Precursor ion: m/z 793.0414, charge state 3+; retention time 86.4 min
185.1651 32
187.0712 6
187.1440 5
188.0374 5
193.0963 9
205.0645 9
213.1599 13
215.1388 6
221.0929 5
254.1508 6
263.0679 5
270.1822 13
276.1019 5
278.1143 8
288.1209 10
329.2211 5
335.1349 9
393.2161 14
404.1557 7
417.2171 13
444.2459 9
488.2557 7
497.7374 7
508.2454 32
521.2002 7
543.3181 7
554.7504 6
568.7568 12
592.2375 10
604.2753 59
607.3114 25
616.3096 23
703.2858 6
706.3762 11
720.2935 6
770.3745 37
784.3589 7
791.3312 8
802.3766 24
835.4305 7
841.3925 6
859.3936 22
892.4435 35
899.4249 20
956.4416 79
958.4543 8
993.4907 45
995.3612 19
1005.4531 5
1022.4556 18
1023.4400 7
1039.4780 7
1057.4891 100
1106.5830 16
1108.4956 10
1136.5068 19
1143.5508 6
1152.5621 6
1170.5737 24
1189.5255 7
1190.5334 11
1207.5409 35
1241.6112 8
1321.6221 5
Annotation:
m/z 185.1651: a2
m/z 187.0712: int(GE)
m/z 187.1440: int(LT-CO)
m/z 193.0963: int(GY-CO)
m/z 205.0645: int(GM(ox))
m/z 213.1599: b2
m/z 215.1388: int(LT)
m/z 221.0929: int(GY)
m/z 263.0679: int(DM(ox))
m/z 270.1822: b3
m/z 276.1019: int(GM(ox)A)
m/z 278.1143: int(YN)
m/z 288.1209: int(TGE)
m/z 329.2211: y3-CH4SO
m/z 335.1349: int(GYN)
m/z 393.2161: y3
m/z 417.2171: b4
m/z 444.2459: y4-CH4SO
m/z 488.2557: b5
m/z 508.2454: y4
m/z 543.3181: y5-CH4SO
m/z 607.3114: y5
m/z 616.3096: b6
m/z 706.3762: y6-CH4SO
m/z 770.3745: y6
m/z 784.3589: b8-H2O
m/z 802.3766: b8
m/z 841.3925: b9-H2O
m/z 859.3936: b9
m/z 892.4435: y8-CH4SO
m/z 899.4249: y7
m/z 956.4416: y8
m/z 993.4907: y9-CH4SO
m/z 1022.4556: b10
m/z 1039.4780: y9-H2O
m/z 1057.4891: y9
m/z 1136.5068: b11
m/z 1143.5508: b12-CH4SO
m/z 1152.5621: y10-H2O
m/z 1170.5737: y10
m/z 1189.5255: b12-H2O
m/z 1207.5409: b12
m/z 1241.6112: y11
Best hit: VLGM(ox)AQGEGYNALTGEYVDM(ox)VK
Probability correct: 0.99
Mods: oxidation on M4 and oxidation on M20; Calculated mass: 2376.0977 Da; Intensity explained: 78%; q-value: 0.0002; From protein: Heat shock protein 60 (RvY_09959-1, A0A1D1VB57); Location: 490-511; Protein's organism: Ramazzottius varieornatus

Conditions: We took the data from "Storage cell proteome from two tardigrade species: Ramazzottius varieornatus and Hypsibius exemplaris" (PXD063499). The study's record names Ramazzottius varieornatus and Hypsibius exemplaris. Recorded for this sample: material: storage cells; treatment: starved 48 h. The digesting enzyme was trypsin. The instrument was Orbitrap Exploris 480, and the fragmentation method was HCD.